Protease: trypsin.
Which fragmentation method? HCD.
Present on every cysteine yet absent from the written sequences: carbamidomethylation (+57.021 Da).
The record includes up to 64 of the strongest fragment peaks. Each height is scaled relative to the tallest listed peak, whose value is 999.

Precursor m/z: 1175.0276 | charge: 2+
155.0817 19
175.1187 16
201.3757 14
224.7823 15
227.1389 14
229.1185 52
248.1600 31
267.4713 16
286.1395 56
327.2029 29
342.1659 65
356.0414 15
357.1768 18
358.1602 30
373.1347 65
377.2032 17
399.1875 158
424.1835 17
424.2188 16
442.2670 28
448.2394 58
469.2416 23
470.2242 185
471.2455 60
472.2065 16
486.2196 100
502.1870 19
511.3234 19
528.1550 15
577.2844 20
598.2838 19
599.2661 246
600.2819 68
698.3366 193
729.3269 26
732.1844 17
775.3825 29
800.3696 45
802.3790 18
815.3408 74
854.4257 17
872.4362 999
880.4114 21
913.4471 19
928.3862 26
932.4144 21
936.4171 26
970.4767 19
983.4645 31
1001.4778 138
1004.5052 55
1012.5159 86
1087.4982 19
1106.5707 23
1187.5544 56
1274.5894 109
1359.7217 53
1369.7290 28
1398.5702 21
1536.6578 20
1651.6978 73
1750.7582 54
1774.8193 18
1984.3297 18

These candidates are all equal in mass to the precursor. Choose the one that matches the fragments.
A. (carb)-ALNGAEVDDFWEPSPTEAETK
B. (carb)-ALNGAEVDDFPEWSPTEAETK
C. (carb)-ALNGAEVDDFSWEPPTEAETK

C; (carb)-ALNGAEVDDFSWEPPTEAETK. Matched b and y ion counts: 11 for A, 11 for B and 13 for C.

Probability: 99%
Annotated peaks:
229.12: internal EV
248.16: y2
357.18: internal GAEV
377.20: y3
399.19: internal PTEA
448.24: y4
577.28: y5
698.34: b7
775.38: y7
854.43: y8-H2O
872.44: y8
928.39: b9
983.46: y9-H2O
1001.48: y9
1187.55: y10
1274.59: y11
1651.70: y14
1750.76: y15